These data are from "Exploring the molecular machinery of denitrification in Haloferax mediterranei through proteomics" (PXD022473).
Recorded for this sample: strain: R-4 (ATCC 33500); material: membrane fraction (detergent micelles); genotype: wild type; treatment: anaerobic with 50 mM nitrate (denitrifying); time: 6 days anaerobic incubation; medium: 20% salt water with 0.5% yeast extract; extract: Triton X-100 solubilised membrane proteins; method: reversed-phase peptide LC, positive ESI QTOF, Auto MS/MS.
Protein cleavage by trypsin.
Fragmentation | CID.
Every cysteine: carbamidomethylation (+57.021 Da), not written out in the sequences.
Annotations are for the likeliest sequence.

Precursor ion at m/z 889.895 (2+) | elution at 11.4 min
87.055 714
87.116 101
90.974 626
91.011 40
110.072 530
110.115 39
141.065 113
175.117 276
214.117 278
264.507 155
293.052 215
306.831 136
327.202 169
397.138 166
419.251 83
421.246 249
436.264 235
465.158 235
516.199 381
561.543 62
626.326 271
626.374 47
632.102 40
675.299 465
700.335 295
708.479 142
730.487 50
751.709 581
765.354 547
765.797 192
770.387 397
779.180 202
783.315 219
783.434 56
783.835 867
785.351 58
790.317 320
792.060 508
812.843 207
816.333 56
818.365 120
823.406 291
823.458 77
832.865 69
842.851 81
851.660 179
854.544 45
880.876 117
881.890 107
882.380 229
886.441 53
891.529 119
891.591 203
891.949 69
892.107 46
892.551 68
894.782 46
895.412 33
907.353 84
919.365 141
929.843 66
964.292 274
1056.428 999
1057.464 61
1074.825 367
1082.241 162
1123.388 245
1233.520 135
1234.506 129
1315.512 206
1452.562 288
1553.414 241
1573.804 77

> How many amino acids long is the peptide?
Its length is 16 residues.

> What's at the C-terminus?
Arginine, R.

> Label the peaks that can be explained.
- 175.117: y1 +R
- 675.299: y6
- 790.317: y7 +D
- 919.365: y8 +E
- 1056.428: y9 +H
- 1315.512: y12 +GSD
- 1452.562: y13 +H
- 783.315: y14(2+) +I
- 832.865: y15(2+) +V
- 214.117: b2 +NV
- 327.202: b3 +I
- 1233.520: b11
- 87.055: a1
- 880.876: prec-H2O(2+)
- 110.072: imm H

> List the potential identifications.
1. NVIHGSDHEDEGANER [near certain, 99%]

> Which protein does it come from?
Nucleoside diphosphate kinase (ndk, I3R868), residues 115 to 130.

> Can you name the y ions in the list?
y1, y6, y7, y8, y9, y12, y13, y14 and y15.

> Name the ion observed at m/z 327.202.
The ion observed at m/z 327.202 is b3. It represents the first 3 residues (NVI), charge 1+.